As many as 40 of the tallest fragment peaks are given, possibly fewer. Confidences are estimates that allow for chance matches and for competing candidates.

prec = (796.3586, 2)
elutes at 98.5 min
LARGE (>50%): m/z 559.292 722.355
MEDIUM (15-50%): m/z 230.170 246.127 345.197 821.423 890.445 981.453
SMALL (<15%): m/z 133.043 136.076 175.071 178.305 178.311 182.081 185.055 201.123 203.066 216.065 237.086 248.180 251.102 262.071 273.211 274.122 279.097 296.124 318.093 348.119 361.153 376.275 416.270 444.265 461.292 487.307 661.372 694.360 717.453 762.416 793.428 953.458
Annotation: 182.081 -> y(1) +Y, 296.124 -> y(2) +N, 345.197 -> b(1) +(+229.16)-D, 444.265 -> b(2) +V, 559.292 -> b(3) +D, 722.355 -> b(4) +Y, 821.423 -> b(5) +V, 981.453 -> b(6) +C(+57.02), 279.097 -> y(2)-NH3, 416.270 -> a(2), 694.360 -> a(4), 793.428 -> a(5), 953.458 -> a(6), 175.071 -> int. SD-CO, 185.055 -> int. SD-H2O, 201.123 -> int. IS, 203.066 -> int. SD, 246.127 -> int. C(+57.02)I-CO, 274.122 -> int. C(+57.02)I, 361.153 -> int. C(+57.02)IS, 133.043 -> imm(C(cam)), 136.076 -> imm(Y), 230.170 -> tag ion
Interpretation: (+229.16)-DVDYVC(+57.02)ISDNY (confidence 99%)
PTMs: a TMT 6/10/11-plex tag on the N-terminus and carbamidomethylation on C6
Formula: C66[13C]4H103N14[15N]O25S
Cleavages seen: 8 of 10
Taxon: Mus musculus
Observed mass: 1590.703 Da
Cleavage: one end was not made by the enzyme
Order not fixed by the main ion series: I7-D9

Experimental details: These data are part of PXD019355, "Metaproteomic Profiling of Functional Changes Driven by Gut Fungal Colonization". organism=Mus musculus. Recorded for this sample: material: jejunal tissue. Proteolytic enzyme: trypsin. How were the spectra acquired? On Orbitrap Fusion Lumos, using HCD.